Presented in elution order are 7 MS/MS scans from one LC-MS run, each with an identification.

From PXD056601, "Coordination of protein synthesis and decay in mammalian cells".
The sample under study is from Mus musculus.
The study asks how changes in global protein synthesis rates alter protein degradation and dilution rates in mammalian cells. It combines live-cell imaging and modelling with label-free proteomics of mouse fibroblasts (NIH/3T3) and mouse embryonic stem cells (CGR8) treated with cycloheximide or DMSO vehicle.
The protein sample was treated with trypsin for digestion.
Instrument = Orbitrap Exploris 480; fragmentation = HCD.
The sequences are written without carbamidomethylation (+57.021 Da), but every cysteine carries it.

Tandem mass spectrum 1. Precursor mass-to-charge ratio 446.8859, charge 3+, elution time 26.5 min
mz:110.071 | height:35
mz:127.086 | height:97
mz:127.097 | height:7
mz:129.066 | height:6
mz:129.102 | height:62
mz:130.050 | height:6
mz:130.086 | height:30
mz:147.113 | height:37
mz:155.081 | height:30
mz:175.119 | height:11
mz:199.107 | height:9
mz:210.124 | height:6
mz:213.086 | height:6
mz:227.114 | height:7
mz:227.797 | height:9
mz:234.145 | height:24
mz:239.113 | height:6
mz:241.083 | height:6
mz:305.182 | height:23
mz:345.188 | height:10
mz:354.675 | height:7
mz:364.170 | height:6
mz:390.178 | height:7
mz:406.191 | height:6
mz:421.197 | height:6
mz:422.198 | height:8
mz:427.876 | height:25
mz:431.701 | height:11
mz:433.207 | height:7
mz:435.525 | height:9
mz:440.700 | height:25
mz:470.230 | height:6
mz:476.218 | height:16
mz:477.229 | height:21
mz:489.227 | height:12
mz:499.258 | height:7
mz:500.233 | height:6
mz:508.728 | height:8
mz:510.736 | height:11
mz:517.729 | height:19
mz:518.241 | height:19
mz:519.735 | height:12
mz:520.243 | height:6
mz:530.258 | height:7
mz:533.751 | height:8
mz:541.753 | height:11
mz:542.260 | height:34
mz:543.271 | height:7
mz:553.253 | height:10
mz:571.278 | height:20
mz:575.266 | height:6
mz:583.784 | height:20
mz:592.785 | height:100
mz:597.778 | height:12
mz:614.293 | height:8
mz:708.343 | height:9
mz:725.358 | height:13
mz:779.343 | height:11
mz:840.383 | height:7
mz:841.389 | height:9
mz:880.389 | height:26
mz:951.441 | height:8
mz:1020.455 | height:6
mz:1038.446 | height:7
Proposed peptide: GPTSRPEHGDASK, 0.99
Modifications: none
Monoisotopic mass: 1337.6324 Da
Bonds covered: 9 of 12
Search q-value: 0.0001
Identified fragments:
mz:110.071 | height:35 | id:immonium H
mz:127.086 | height:97 | id:a2
mz:127.097 | height:7 | id:?
mz:129.066 | height:6 | id:?
mz:129.102 | height:62 | id:y1-H2O
mz:130.050 | height:6 | id:?
mz:130.086 | height:30 | id:y1-NH3
mz:147.113 | height:37 | id:y1
mz:155.081 | height:30 | id:b2
mz:175.119 | height:11 | id:?
mz:199.107 | height:9 | id:internal PT
mz:210.124 | height:6 | id:?
mz:213.086 | height:6 | id:?
mz:227.114 | height:7 | id:?
mz:227.797 | height:9 | id:?
mz:234.145 | height:24 | id:y2
mz:239.113 | height:6 | id:?
mz:241.083 | height:6 | id:?
mz:305.182 | height:23 | id:y3
mz:345.188 | height:10 | id:internal TSR
mz:354.675 | height:7 | id:?
mz:364.170 | height:6 | id:?
mz:390.178 | height:7 | id:?
mz:406.191 | height:6 | id:?
mz:421.197 | height:6 | id:?
mz:422.198 | height:8 | id:?
mz:427.876 | height:25 | id:y12(3+)
mz:431.701 | height:11 | id:?
mz:433.207 | height:7 | id:?
mz:435.525 | height:9 | id:?
mz:440.700 | height:25 | id:?
mz:470.230 | height:6 | id:?
mz:476.218 | height:16 | id:?
mz:477.229 | height:21 | id:y5
mz:489.227 | height:12 | id:?
mz:499.258 | height:7 | id:b5
mz:500.233 | height:6 | id:?
mz:508.728 | height:8 | id:b10-H2O(2+)
mz:510.736 | height:11 | id:?
mz:517.729 | height:19 | id:b10(2+)
mz:518.241 | height:19 | id:?
mz:519.735 | height:12 | id:?
mz:520.243 | height:6 | id:?
mz:530.258 | height:7 | id:?
mz:533.751 | height:8 | id:y10-NH3(2+)
mz:541.753 | height:11 | id:?
mz:542.260 | height:34 | id:y10(2+)
mz:543.271 | height:7 | id:?
mz:553.253 | height:10 | id:b11(2+)
mz:571.278 | height:20 | id:?
mz:575.266 | height:6 | id:?
mz:583.784 | height:20 | id:y11-H2O(2+)
mz:592.785 | height:100 | id:y11(2+)
mz:597.778 | height:12 | id:?
mz:614.293 | height:8 | id:y6
mz:708.343 | height:9 | id:?
mz:725.358 | height:13 | id:b7
mz:779.343 | height:11 | id:?
mz:840.383 | height:7 | id:y8
mz:841.389 | height:9 | id:?
mz:880.389 | height:26 | id:?
mz:951.441 | height:8 | id:?
mz:1020.455 | height:6 | id:?
mz:1038.446 | height:7 | id:?

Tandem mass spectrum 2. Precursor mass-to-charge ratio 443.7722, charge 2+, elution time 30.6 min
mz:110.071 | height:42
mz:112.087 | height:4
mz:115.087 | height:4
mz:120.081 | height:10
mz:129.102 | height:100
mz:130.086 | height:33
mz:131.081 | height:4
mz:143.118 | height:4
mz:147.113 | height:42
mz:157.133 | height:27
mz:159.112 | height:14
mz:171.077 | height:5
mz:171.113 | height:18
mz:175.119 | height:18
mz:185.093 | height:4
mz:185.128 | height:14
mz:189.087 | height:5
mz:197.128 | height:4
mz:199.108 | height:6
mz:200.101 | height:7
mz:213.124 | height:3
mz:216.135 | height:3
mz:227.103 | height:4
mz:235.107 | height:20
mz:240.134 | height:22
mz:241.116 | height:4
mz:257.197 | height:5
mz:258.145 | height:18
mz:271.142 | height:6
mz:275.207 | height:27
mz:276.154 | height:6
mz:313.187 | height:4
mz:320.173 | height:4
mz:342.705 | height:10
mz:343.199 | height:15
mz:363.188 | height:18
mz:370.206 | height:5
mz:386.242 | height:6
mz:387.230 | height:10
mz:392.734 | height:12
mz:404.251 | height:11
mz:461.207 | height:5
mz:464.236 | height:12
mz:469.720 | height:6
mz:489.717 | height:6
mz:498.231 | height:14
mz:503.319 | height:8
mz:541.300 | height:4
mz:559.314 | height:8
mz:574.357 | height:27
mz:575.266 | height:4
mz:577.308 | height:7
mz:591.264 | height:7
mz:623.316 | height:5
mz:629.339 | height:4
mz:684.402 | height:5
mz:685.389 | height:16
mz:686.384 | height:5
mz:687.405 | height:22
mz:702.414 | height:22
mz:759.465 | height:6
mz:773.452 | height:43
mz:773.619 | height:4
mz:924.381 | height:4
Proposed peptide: IAQAVEKK, 0.99
Modifications: none
Monoisotopic mass: 885.5284 Da
Bonds covered: 7 of 7
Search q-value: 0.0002
Identified fragments:
mz:110.071 | height:42 | id:?
mz:112.087 | height:4 | id:?
mz:115.087 | height:4 | id:?
mz:120.081 | height:10 | id:?
mz:129.102 | height:100 | id:y1-H2O
mz:130.086 | height:33 | id:y1-NH3
mz:131.081 | height:4 | id:?
mz:143.118 | height:4 | id:?
mz:147.113 | height:42 | id:y1
mz:157.133 | height:27 | id:a2
mz:159.112 | height:14 | id:?
mz:171.077 | height:5 | id:?
mz:171.113 | height:18 | id:?
mz:175.119 | height:18 | id:?
mz:185.093 | height:4 | id:?
mz:185.128 | height:14 | id:b2
mz:189.087 | height:5 | id:?
mz:197.128 | height:4 | id:?
mz:199.108 | height:6 | id:?
mz:200.101 | height:7 | id:?
mz:213.124 | height:3 | id:?
mz:216.135 | height:3 | id:?
mz:227.103 | height:4 | id:?
mz:235.107 | height:20 | id:?
mz:240.134 | height:22 | id:?
mz:241.116 | height:4 | id:?
mz:257.197 | height:5 | id:y2-H2O
mz:258.145 | height:18 | id:?
mz:271.142 | height:6 | id:internal AQA
mz:275.207 | height:27 | id:y2
mz:276.154 | height:6 | id:?
mz:313.187 | height:4 | id:b3
mz:320.173 | height:4 | id:?
mz:342.705 | height:10 | id:y6-H2O(2+)
mz:343.199 | height:15 | id:y6-NH3(2+)
mz:363.188 | height:18 | id:?
mz:370.206 | height:5 | id:internal AQAV
mz:386.242 | height:6 | id:y3-H2O
mz:387.230 | height:10 | id:y7(2+)
mz:392.734 | height:12 | id:?
mz:404.251 | height:11 | id:y3
mz:461.207 | height:5 | id:?
mz:464.236 | height:12 | id:?
mz:469.720 | height:6 | id:?
mz:489.717 | height:6 | id:?
mz:498.231 | height:14 | id:?
mz:503.319 | height:8 | id:y4
mz:541.300 | height:4 | id:?
mz:559.314 | height:8 | id:?
mz:574.357 | height:27 | id:y5
mz:575.266 | height:4 | id:?
mz:577.308 | height:7 | id:?
mz:591.264 | height:7 | id:?
mz:623.316 | height:5 | id:?
mz:629.339 | height:4 | id:?
mz:684.402 | height:5 | id:y6-H2O
mz:685.389 | height:16 | id:y6-NH3
mz:686.384 | height:5 | id:?
mz:687.405 | height:22 | id:?
mz:702.414 | height:22 | id:y6
mz:759.465 | height:6 | id:?
mz:773.452 | height:43 | id:y7
mz:773.619 | height:4 | id:?
mz:924.381 | height:4 | id:?

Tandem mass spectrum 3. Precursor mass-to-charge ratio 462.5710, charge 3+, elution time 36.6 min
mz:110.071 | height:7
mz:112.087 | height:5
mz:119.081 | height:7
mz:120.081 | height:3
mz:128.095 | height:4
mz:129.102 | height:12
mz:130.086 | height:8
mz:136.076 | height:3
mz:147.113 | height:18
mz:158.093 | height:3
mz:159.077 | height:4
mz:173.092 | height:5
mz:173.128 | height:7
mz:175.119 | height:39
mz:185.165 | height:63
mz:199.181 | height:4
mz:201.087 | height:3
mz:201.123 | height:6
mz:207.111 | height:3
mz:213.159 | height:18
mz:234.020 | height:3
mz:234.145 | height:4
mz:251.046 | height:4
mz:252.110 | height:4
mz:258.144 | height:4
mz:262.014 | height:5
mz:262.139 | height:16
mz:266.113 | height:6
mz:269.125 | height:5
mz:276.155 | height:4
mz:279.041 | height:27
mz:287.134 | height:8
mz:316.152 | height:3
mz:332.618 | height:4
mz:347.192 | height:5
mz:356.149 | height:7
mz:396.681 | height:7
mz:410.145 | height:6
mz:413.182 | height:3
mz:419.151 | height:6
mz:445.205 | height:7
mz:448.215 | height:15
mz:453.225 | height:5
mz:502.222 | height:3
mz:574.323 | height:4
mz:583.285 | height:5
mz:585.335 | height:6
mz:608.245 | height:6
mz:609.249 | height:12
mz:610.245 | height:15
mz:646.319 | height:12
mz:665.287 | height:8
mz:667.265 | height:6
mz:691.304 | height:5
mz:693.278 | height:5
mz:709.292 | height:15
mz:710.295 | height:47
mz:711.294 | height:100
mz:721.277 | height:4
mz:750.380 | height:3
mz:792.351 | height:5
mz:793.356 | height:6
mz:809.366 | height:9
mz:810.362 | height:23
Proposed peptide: AERPETQGAVAEK, 0.90
Modifications: none
Monoisotopic mass: 1384.6947 Da
Bonds covered: 6 of 12
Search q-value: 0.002
Identified fragments:
mz:110.071 | height:7 | id:?
mz:112.087 | height:5 | id:immonium R-NH3
mz:119.081 | height:7 | id:?
mz:120.081 | height:3 | id:?
mz:128.095 | height:4 | id:?
mz:129.102 | height:12 | id:y1-H2O
mz:130.086 | height:8 | id:y1-NH3
mz:136.076 | height:3 | id:?
mz:147.113 | height:18 | id:y1
mz:158.093 | height:3 | id:?
mz:159.077 | height:4 | id:?
mz:173.092 | height:5 | id:a2
mz:173.128 | height:7 | id:?
mz:175.119 | height:39 | id:?
mz:185.165 | height:63 | id:?
mz:199.181 | height:4 | id:?
mz:201.087 | height:3 | id:b2
mz:201.123 | height:6 | id:?
mz:207.111 | height:3 | id:?
mz:213.159 | height:18 | id:?
mz:234.020 | height:3 | id:?
mz:234.145 | height:4 | id:?
mz:251.046 | height:4 | id:?
mz:252.110 | height:4 | id:?
mz:258.144 | height:4 | id:y2-H2O
mz:262.014 | height:5 | id:?
mz:262.139 | height:16 | id:?
mz:266.113 | height:6 | id:?
mz:269.125 | height:5 | id:?
mz:276.155 | height:4 | id:y2
mz:279.041 | height:27 | id:?
mz:287.134 | height:8 | id:?
mz:316.152 | height:3 | id:?
mz:332.618 | height:4 | id:?
mz:347.192 | height:5 | id:y3
mz:356.149 | height:7 | id:?
mz:396.681 | height:7 | id:?
mz:410.145 | height:6 | id:?
mz:413.182 | height:3 | id:?
mz:419.151 | height:6 | id:?
mz:445.205 | height:7 | id:?
mz:448.215 | height:15 | id:?
mz:453.225 | height:5 | id:?
mz:502.222 | height:3 | id:?
mz:574.323 | height:4 | id:y6
mz:583.285 | height:5 | id:b5
mz:585.335 | height:6 | id:?
mz:608.245 | height:6 | id:?
mz:609.249 | height:12 | id:?
mz:610.245 | height:15 | id:?
mz:646.319 | height:12 | id:?
mz:665.287 | height:8 | id:?
mz:667.265 | height:6 | id:?
mz:691.304 | height:5 | id:?
mz:693.278 | height:5 | id:?
mz:709.292 | height:15 | id:?
mz:710.295 | height:47 | id:?
mz:711.294 | height:100 | id:?
mz:721.277 | height:4 | id:?
mz:750.380 | height:3 | id:?
mz:792.351 | height:5 | id:?
mz:793.356 | height:6 | id:?
mz:809.366 | height:9 | id:?
mz:810.362 | height:23 | id:?

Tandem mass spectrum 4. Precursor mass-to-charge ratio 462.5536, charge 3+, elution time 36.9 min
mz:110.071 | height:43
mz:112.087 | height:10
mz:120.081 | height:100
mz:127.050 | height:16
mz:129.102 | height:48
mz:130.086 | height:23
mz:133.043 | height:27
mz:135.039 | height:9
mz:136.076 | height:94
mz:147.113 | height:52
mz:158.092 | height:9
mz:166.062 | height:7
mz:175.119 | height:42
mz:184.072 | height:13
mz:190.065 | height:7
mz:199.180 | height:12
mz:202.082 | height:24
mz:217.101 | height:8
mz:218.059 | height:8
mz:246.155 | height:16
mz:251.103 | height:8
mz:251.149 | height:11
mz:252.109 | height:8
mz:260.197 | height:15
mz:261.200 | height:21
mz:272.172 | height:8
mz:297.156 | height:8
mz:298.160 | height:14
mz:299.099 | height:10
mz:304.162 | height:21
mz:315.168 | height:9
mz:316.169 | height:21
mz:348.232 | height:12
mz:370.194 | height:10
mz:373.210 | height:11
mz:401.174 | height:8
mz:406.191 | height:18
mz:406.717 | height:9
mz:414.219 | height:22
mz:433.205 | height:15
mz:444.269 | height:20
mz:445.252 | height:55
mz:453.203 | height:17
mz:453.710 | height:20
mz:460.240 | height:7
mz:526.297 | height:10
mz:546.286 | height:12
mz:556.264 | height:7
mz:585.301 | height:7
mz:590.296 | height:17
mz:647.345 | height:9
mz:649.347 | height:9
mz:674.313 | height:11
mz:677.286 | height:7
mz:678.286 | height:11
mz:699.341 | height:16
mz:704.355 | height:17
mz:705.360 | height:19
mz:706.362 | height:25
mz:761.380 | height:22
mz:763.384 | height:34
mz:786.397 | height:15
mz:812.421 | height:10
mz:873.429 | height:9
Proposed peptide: FNGGHSPTQSPEK, 0.90
Modifications: none
Monoisotopic mass: 1384.6371 Da
Bonds covered: 5 of 12
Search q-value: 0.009
Identified fragments:
mz:110.071 | height:43 | id:immonium H
mz:112.087 | height:10 | id:?
mz:120.081 | height:100 | id:immonium F
mz:127.050 | height:16 | id:?
mz:129.102 | height:48 | id:y1-H2O
mz:130.086 | height:23 | id:y1-NH3
mz:133.043 | height:27 | id:?
mz:135.039 | height:9 | id:?
mz:136.076 | height:94 | id:?
mz:147.113 | height:52 | id:y1
mz:158.092 | height:9 | id:?
mz:166.062 | height:7 | id:?
mz:175.119 | height:42 | id:?
mz:184.072 | height:13 | id:?
mz:190.065 | height:7 | id:?
mz:199.180 | height:12 | id:?
mz:202.082 | height:24 | id:?
mz:217.101 | height:8 | id:?
mz:218.059 | height:8 | id:?
mz:246.155 | height:16 | id:?
mz:251.103 | height:8 | id:?
mz:251.149 | height:11 | id:?
mz:252.109 | height:8 | id:internal GGH
mz:260.197 | height:15 | id:?
mz:261.200 | height:21 | id:?
mz:272.172 | height:8 | id:?
mz:297.156 | height:8 | id:?
mz:298.160 | height:14 | id:?
mz:299.099 | height:10 | id:?
mz:304.162 | height:21 | id:?
mz:315.168 | height:9 | id:?
mz:316.169 | height:21 | id:?
mz:348.232 | height:12 | id:?
mz:370.194 | height:10 | id:?
mz:373.210 | height:11 | id:y3
mz:401.174 | height:8 | id:?
mz:406.191 | height:18 | id:?
mz:406.717 | height:9 | id:?
mz:414.219 | height:22 | id:?
mz:433.205 | height:15 | id:?
mz:444.269 | height:20 | id:?
mz:445.252 | height:55 | id:?
mz:453.203 | height:17 | id:?
mz:453.710 | height:20 | id:?
mz:460.240 | height:7 | id:y4
mz:526.297 | height:10 | id:?
mz:546.286 | height:12 | id:?
mz:556.264 | height:7 | id:?
mz:585.301 | height:7 | id:?
mz:590.296 | height:17 | id:?
mz:647.345 | height:9 | id:?
mz:649.347 | height:9 | id:?
mz:674.313 | height:11 | id:?
mz:677.286 | height:7 | id:?
mz:678.286 | height:11 | id:?
mz:699.341 | height:16 | id:?
mz:704.355 | height:17 | id:?
mz:705.360 | height:19 | id:?
mz:706.362 | height:25 | id:?
mz:761.380 | height:22 | id:?
mz:763.384 | height:34 | id:?
mz:786.397 | height:15 | id:y7
mz:812.421 | height:10 | id:?
mz:873.429 | height:9 | id:y8
Another precursor seems to contribute: CGGTLEER/2 at m/z 461.21, with 175.119 [y1], 218.059 [b2], 304.162 [y2], 433.205 [y3], 546.286 [y4], 704.355 [y6], 761.380 [y7]

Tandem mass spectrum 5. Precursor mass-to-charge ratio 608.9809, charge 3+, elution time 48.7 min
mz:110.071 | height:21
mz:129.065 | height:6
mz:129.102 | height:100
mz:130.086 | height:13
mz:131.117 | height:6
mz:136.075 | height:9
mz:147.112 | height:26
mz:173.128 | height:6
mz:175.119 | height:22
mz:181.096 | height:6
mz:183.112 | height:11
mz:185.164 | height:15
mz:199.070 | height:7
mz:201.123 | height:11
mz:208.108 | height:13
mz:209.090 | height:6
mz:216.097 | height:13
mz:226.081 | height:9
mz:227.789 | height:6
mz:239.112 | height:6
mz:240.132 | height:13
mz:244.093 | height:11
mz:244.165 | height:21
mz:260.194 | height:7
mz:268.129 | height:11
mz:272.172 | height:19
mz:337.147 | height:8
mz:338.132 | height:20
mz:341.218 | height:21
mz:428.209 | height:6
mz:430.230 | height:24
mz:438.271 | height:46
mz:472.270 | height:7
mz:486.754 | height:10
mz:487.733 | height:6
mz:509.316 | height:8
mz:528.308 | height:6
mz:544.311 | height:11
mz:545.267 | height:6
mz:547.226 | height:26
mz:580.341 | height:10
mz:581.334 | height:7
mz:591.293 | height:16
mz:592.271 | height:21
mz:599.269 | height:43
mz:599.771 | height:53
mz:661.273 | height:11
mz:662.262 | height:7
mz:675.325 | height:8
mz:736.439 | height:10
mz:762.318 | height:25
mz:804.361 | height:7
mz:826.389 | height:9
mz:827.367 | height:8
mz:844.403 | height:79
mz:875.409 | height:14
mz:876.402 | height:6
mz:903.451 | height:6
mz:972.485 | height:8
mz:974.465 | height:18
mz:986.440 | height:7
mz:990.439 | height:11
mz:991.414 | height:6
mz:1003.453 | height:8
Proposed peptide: LKSEGTSEQEGVAAPPPK, 0.90
Modifications: none
Monoisotopic mass: 1823.9265 Da
Bonds covered: 7 of 17
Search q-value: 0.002
Identified fragments:
mz:110.071 | height:21 | id:?
mz:129.065 | height:6 | id:?
mz:129.102 | height:100 | id:y1-H2O
mz:130.086 | height:13 | id:y1-NH3
mz:131.117 | height:6 | id:?
mz:136.075 | height:9 | id:?
mz:147.112 | height:26 | id:y1
mz:173.128 | height:6 | id:?
mz:175.119 | height:22 | id:?
mz:181.096 | height:6 | id:?
mz:183.112 | height:11 | id:?
mz:185.164 | height:15 | id:?
mz:199.070 | height:7 | id:?
mz:201.123 | height:11 | id:?
mz:208.108 | height:13 | id:?
mz:209.090 | height:6 | id:?
mz:216.097 | height:13 | id:?
mz:226.081 | height:9 | id:?
mz:227.789 | height:6 | id:?
mz:239.112 | height:6 | id:?
mz:240.132 | height:13 | id:?
mz:244.093 | height:11 | id:?
mz:244.165 | height:21 | id:y2
mz:260.194 | height:7 | id:?
mz:268.129 | height:11 | id:?
mz:272.172 | height:19 | id:?
mz:337.147 | height:8 | id:?
mz:338.132 | height:20 | id:?
mz:341.218 | height:21 | id:y3
mz:428.209 | height:6 | id:?
mz:430.230 | height:24 | id:?
mz:438.271 | height:46 | id:y4
mz:472.270 | height:7 | id:?
mz:486.754 | height:10 | id:?
mz:487.733 | height:6 | id:?
mz:509.316 | height:8 | id:y5
mz:528.308 | height:6 | id:?
mz:544.311 | height:11 | id:?
mz:545.267 | height:6 | id:b10(2+)
mz:547.226 | height:26 | id:?
mz:580.341 | height:10 | id:y6
mz:581.334 | height:7 | id:?
mz:591.293 | height:16 | id:?
mz:592.271 | height:21 | id:?
mz:599.269 | height:43 | id:?
mz:599.771 | height:53 | id:?
mz:661.273 | height:11 | id:?
mz:662.262 | height:7 | id:?
mz:675.325 | height:8 | id:?
mz:736.439 | height:10 | id:y8
mz:762.318 | height:25 | id:?
mz:804.361 | height:7 | id:?
mz:826.389 | height:9 | id:?
mz:827.367 | height:8 | id:?
mz:844.403 | height:79 | id:?
mz:875.409 | height:14 | id:?
mz:876.402 | height:6 | id:?
mz:903.451 | height:6 | id:?
mz:972.485 | height:8 | id:?
mz:974.465 | height:18 | id:?
mz:986.440 | height:7 | id:?
mz:990.439 | height:11 | id:?
mz:991.414 | height:6 | id:?
mz:1003.453 | height:8 | id:?

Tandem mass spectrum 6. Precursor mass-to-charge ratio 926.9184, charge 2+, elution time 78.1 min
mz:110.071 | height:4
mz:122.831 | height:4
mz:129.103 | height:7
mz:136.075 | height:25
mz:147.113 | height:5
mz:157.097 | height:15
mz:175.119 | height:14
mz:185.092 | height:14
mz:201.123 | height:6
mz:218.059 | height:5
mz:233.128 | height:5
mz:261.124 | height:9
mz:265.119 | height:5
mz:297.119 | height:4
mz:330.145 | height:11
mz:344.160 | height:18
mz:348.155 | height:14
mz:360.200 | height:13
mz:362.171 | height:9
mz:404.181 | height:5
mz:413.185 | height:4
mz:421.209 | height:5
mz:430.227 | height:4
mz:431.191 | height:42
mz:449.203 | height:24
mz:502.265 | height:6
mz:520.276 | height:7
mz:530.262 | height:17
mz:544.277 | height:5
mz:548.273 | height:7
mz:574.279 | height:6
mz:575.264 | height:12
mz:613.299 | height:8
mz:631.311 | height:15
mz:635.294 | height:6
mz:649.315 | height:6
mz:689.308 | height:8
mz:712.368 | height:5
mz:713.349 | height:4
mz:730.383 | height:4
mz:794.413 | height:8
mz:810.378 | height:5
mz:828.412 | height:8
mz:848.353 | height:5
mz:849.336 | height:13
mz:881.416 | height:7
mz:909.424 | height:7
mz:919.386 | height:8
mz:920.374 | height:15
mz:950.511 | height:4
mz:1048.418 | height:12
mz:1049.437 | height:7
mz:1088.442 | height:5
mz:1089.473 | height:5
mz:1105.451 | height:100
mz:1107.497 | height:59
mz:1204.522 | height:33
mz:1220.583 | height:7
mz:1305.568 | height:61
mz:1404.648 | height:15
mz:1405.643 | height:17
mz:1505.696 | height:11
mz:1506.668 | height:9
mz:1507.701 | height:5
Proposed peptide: GCTEGQLPEATFSDGQR, 0.90
Modifications: only the fixed ones
Monoisotopic mass: 1851.8057 Da
Bonds covered: 8 of 16
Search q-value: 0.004
Identified fragments:
mz:110.071 | height:4 | id:?
mz:122.831 | height:4 | id:?
mz:129.103 | height:7 | id:?
mz:136.075 | height:25 | id:?
mz:147.113 | height:5 | id:?
mz:157.097 | height:15 | id:?
mz:175.119 | height:14 | id:y1
mz:185.092 | height:14 | id:?
mz:201.123 | height:6 | id:?
mz:218.059 | height:5 | id:b2
mz:233.128 | height:5 | id:?
mz:261.124 | height:9 | id:?
mz:265.119 | height:5 | id:?
mz:297.119 | height:4 | id:?
mz:330.145 | height:11 | id:?
mz:344.160 | height:18 | id:?
mz:348.155 | height:14 | id:?
mz:360.200 | height:13 | id:y3
mz:362.171 | height:9 | id:?
mz:404.181 | height:5 | id:?
mz:413.185 | height:4 | id:?
mz:421.209 | height:5 | id:?
mz:430.227 | height:4 | id:?
mz:431.191 | height:42 | id:?
mz:449.203 | height:24 | id:?
mz:502.265 | height:6 | id:?
mz:520.276 | height:7 | id:?
mz:530.262 | height:17 | id:?
mz:544.277 | height:5 | id:?
mz:548.273 | height:7 | id:?
mz:574.279 | height:6 | id:?
mz:575.264 | height:12 | id:?
mz:613.299 | height:8 | id:?
mz:631.311 | height:15 | id:?
mz:635.294 | height:6 | id:?
mz:649.315 | height:6 | id:?
mz:689.308 | height:8 | id:?
mz:712.368 | height:5 | id:?
mz:713.349 | height:4 | id:?
mz:730.383 | height:4 | id:?
mz:794.413 | height:8 | id:?
mz:810.378 | height:5 | id:y7
mz:828.412 | height:8 | id:?
mz:848.353 | height:5 | id:?
mz:849.336 | height:13 | id:?
mz:881.416 | height:7 | id:y8
mz:909.424 | height:7 | id:?
mz:919.386 | height:8 | id:?
mz:920.374 | height:15 | id:?
mz:950.511 | height:4 | id:?
mz:1048.418 | height:12 | id:?
mz:1049.437 | height:7 | id:?
mz:1088.442 | height:5 | id:?
mz:1089.473 | height:5 | id:?
mz:1105.451 | height:100 | id:?
mz:1107.497 | height:59 | id:y10
mz:1204.522 | height:33 | id:?
mz:1220.583 | height:7 | id:y11
mz:1305.568 | height:61 | id:?
mz:1404.648 | height:15 | id:?
mz:1405.643 | height:17 | id:y13
mz:1505.696 | height:11 | id:?
mz:1506.668 | height:9 | id:?
mz:1507.701 | height:5 | id:?

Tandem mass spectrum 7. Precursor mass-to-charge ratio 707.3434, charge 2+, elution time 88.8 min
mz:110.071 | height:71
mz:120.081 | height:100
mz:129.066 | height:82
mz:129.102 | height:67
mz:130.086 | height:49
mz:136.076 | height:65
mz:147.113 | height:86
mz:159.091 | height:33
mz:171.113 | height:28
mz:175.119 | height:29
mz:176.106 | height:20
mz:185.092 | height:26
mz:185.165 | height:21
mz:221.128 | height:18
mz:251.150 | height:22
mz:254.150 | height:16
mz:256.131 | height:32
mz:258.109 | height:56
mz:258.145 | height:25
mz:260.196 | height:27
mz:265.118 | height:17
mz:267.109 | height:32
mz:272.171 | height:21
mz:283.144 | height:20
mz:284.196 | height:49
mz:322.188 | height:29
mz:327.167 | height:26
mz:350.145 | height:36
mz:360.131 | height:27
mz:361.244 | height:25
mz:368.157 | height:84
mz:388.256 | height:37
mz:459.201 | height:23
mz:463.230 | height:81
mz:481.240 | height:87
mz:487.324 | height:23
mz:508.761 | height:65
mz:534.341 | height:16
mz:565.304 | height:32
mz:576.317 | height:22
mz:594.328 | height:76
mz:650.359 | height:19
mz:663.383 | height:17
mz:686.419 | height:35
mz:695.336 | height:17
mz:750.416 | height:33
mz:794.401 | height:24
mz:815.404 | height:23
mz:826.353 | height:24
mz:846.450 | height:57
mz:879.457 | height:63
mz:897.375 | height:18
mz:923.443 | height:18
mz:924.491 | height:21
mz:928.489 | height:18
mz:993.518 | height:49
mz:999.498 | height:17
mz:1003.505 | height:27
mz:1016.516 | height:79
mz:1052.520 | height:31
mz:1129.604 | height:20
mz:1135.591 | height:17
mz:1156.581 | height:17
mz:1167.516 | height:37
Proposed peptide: GAEYFCAQVLQK, 0.99
Modifications: only the fixed ones
Monoisotopic mass: 1412.6758 Da
Bonds covered: 8 of 11
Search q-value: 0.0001
Identified fragments:
mz:110.071 | height:71 | id:?
mz:120.081 | height:100 | id:immonium F
mz:129.066 | height:82 | id:b2
mz:129.102 | height:67 | id:y1-H2O
mz:130.086 | height:49 | id:y1-NH3
mz:136.076 | height:65 | id:immonium Y
mz:147.113 | height:86 | id:y1
mz:159.091 | height:33 | id:?
mz:171.113 | height:28 | id:?
mz:175.119 | height:29 | id:?
mz:176.106 | height:20 | id:?
mz:185.092 | height:26 | id:?
mz:185.165 | height:21 | id:?
mz:221.128 | height:18 | id:?
mz:251.150 | height:22 | id:?
mz:254.150 | height:16 | id:?
mz:256.131 | height:32 | id:?
mz:258.109 | height:56 | id:b3
mz:258.145 | height:25 | id:y2-NH3
mz:260.196 | height:27 | id:?
mz:265.118 | height:17 | id:?
mz:267.109 | height:32 | id:?
mz:272.171 | height:21 | id:?
mz:283.144 | height:20 | id:?
mz:284.196 | height:49 | id:?
mz:322.188 | height:29 | id:?
mz:327.167 | height:26 | id:?
mz:350.145 | height:36 | id:?
mz:360.131 | height:27 | id:internal CAQ
mz:361.244 | height:25 | id:?
mz:368.157 | height:84 | id:?
mz:388.256 | height:37 | id:y3
mz:459.201 | height:23 | id:internal CAQV
mz:463.230 | height:81 | id:?
mz:481.240 | height:87 | id:?
mz:487.324 | height:23 | id:y4
mz:508.761 | height:65 | id:?
mz:534.341 | height:16 | id:?
mz:565.304 | height:32 | id:?
mz:576.317 | height:22 | id:?
mz:594.328 | height:76 | id:?
mz:650.359 | height:19 | id:?
mz:663.383 | height:17 | id:?
mz:686.419 | height:35 | id:y6
mz:695.336 | height:17 | id:?
mz:750.416 | height:33 | id:?
mz:794.401 | height:24 | id:?
mz:815.404 | height:23 | id:?
mz:826.353 | height:24 | id:?
mz:846.450 | height:57 | id:y7
mz:879.457 | height:63 | id:?
mz:897.375 | height:18 | id:?
mz:923.443 | height:18 | id:?
mz:924.491 | height:21 | id:?
mz:928.489 | height:18 | id:?
mz:993.518 | height:49 | id:y8
mz:999.498 | height:17 | id:?
mz:1003.505 | height:27 | id:?
mz:1016.516 | height:79 | id:?
mz:1052.520 | height:31 | id:?
mz:1129.604 | height:20 | id:?
mz:1135.591 | height:17 | id:?
mz:1156.581 | height:17 | id:y9
mz:1167.516 | height:37 | id:?
Another precursor seems to contribute: IGILHENFQTLK/2 at m/z 706.90, with 171.113 [b2], 260.196 [y2], 284.196 [b3], 361.244 [y3], 534.341 [b5], 663.383 [b6], 750.416 [y6], 879.457 [y7], 924.491 [b8], 1016.516 [y8], 1129.604 [y9]